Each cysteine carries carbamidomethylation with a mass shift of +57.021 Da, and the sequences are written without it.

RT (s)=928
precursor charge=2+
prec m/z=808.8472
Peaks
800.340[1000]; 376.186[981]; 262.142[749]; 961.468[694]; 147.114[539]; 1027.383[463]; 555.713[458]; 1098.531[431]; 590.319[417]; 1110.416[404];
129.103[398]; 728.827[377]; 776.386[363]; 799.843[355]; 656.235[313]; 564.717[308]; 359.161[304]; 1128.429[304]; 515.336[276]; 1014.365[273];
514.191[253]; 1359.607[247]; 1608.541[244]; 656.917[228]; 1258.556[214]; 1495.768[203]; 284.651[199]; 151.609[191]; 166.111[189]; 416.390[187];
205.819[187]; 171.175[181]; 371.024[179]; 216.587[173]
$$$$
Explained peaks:
| m/z | ion |
|---|---|
| 129.10 | y(1)-H2O+ |
| 147.11 | y(1)+ |
| 262.14 | y(2)+ |
| 359.16 | y(3)-NH3+ |
| 376.19 | y(3)+ |
| 514.19 | b(9)++ |
| 555.71 | b(10)-H2O++ |
| 564.72 | b(10)++ |
| 590.32 | y(5)+ |
| 656.24 | b(5)+ |
| 728.83 | y(13)++ |
| 776.39 | y(7)+ |
| 799.84 | prec-H2O++ |
| 800.34 | prec-NH3++ |
| 961.47 | y(9)+ |
| 1027.38 | b(9)+ |
| 1098.53 | y(10)+ |
| 1110.42 | b(10)-H2O+ |
| 1128.43 | b(10)+ |
| 1258.56 | y(11)+ |
| 1359.61 | y(12)+ |
Likeliest peptide: CPTCHGQGETINDK
Confidence: confident
Theoretical neutral mass: 1615.6719 Da; Matched intensity: 78%; From protein: DnaJ homolog subfamily A member 2-like (LOC113501015, A0A7E5WAV9); Species: Trichoplusia ni; Precursor neutral mass: 1615.680 Da

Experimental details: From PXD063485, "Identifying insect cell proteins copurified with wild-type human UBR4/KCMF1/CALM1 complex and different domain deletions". The sample is from Trichoplusia ni. Sample conditions: strain: High Five cells; material: purified recombinant human UBR4/KCMF1/CALM1 complex with copurified insect proteins; extract: HisTrap affinity and size-exclusion purification. Digestion enzyme: trypsin. Instrument and fragmentation method: Orbitrap Exploris 480, HCD.